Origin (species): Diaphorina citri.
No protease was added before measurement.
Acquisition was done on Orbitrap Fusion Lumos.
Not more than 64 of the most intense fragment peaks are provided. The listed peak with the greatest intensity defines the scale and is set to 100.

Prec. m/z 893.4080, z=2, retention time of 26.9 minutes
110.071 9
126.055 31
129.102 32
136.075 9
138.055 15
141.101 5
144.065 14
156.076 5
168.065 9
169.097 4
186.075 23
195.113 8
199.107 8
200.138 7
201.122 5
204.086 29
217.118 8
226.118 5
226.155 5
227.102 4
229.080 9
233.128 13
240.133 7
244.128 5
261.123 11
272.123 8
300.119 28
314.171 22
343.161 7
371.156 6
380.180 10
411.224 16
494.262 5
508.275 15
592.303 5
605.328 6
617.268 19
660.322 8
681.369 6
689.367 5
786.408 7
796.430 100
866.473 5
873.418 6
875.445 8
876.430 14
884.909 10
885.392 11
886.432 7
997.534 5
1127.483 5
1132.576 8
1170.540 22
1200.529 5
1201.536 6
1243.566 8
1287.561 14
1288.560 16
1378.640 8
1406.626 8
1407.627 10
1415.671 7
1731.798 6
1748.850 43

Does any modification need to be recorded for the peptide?
Yes, this peptide has acetylation on the N-terminus.

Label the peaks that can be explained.
y3 380.180, y10 1200.529, y11 1287.561, y12 1415.671, b2 229.080, b3 300.119, b4 371.156, b9 886.432, b12 1243.566, b13 1406.626, a3 272.123, a4 343.161, a13 1378.640, Imm-Y 136.075, y10 13C 1201.536, y11 13C 1288.560, b13 13C 1407.627

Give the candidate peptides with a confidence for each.
(ac)-ADAAKSSGRPMEYPYT (0.98)

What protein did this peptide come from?
Uncharacterized protein LOC103511547 (LOC103511547, A0A1S4EEK5), residues 2 to 17.

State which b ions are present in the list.
b2, b3, b4, b9, b12 and b13.

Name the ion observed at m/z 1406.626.
m/z 1406.626 corresponds to b13, i.e. the first 13 residues (ADAAKSSGRPMEY), charge 1+.